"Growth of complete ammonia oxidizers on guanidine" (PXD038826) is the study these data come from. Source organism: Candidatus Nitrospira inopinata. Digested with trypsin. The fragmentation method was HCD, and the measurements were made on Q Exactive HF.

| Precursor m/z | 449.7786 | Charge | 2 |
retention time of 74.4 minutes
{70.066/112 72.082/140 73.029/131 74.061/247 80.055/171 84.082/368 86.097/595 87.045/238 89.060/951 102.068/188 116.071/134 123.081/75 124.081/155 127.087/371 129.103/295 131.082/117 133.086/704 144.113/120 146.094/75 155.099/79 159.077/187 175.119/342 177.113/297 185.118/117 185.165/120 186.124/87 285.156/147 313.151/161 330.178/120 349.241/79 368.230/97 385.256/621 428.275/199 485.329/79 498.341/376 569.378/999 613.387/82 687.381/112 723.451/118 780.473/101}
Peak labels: 175.119 y1 +R | 385.256 y3 +PL | 498.341 y4 +L | 569.378 y5 +A | 159.077 b2 +TG | 330.178 b3 +K[Carbamyl] | 368.230 y3-NH3 | 723.451 y6-NH3 | 780.473 y7-NH3 | 313.151 b3-NH3 | 74.061 a1 | 131.082 a2 | 70.066 Imm-P | 86.097 Imm-L/I
Sequence: TGK[Carbamyl]ALPLR
Match confidence: probable
Modified residues: carbamylation on K3 | Elemental formula: C39H71N13O11 | Intensity explained: 43% | Cleavages seen: 5 of 7 | Protein's organism: Candidatus Nitrospira | Measured neutral mass: 897.543 Da | Order taken from the database: T1-G2, P6-L7